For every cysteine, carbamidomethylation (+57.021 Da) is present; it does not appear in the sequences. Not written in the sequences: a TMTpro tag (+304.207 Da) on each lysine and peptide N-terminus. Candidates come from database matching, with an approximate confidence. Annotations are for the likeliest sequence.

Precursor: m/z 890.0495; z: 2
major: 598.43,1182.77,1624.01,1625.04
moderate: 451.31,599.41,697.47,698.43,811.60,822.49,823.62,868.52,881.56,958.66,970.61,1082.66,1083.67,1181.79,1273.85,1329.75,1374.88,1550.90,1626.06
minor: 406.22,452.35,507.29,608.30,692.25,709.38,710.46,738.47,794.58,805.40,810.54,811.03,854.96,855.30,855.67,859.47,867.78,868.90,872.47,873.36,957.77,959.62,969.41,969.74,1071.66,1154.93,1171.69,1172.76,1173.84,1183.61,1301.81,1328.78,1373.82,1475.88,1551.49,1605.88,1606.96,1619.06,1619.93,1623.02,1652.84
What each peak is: 451.31 is y1 +K, 598.43 is y2 +F, 697.47 is y3 +V, 810.54 is y4 +L, 957.77 is y5 +F, 1171.69 is y7 +TL, 1373.82 is y9 +TT, 406.22 is b1 +T, 507.29 is b2 +T, 608.30 is b3 +T, 709.38 is b4 +T, 822.49 is b5 +L, 1082.66 is b7 +FL, 1181.79 is b8 +V, 1328.78 is b9 +F, 794.58 is a5, 452.35 is y1 M+1, 599.41 is y2 M+1, 698.43 is y3 M+1, 710.46 is b4 M+1
Best candidate: TTTTLFLVFK
Reliability: secure
Modifications: only the fixed ones | Molecular formula: C73[13C]14H141N13[15N]4O21 | Monoisotopic mass: 1778.0839 Da | Error: +0.3 ppm | Bonds covered: 9 of 9 | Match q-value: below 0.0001 | Protein: Cytochrome (KY5_6931, A0A291QJP6) | Taxon: Streptomyces formicae | Precursor neutral mass: 1778.084 Da | Order not fixed by the main ion series: none

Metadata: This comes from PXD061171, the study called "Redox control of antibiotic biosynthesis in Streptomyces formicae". Organism of origin: Streptomyces formicae. Recorded for this sample: material: whole-cell biomass; medium: SFM agar; time: 5 days growth. Proteins were cut into peptides with trypsin. Acquired on Orbitrap Eclipse with CID. Fragments were measured at unit resolution, so match them within 0.5 m/z.